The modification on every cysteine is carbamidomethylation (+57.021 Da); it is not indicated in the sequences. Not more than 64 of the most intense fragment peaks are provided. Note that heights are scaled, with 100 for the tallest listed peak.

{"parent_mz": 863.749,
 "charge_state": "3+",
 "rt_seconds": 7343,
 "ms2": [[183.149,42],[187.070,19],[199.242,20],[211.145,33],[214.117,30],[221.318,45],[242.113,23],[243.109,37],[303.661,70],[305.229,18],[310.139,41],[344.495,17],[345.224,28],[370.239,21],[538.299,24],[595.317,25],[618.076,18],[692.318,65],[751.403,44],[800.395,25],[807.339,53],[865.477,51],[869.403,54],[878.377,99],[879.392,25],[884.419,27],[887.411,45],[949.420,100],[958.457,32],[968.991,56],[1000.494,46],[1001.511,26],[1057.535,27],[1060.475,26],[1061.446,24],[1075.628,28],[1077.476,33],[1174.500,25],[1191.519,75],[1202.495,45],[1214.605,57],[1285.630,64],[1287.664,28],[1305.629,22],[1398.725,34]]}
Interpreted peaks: nothing assigned
Candidate peptides: unassigned
Neutral mass: 2588.225 Da

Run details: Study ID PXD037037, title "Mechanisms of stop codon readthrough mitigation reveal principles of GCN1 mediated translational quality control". Species listed for the study: Caenorhabditis elegans and Homo sapiens. The sample was digested using trypsin. Spectra from Q Exactive HF, fragmentation method HCD.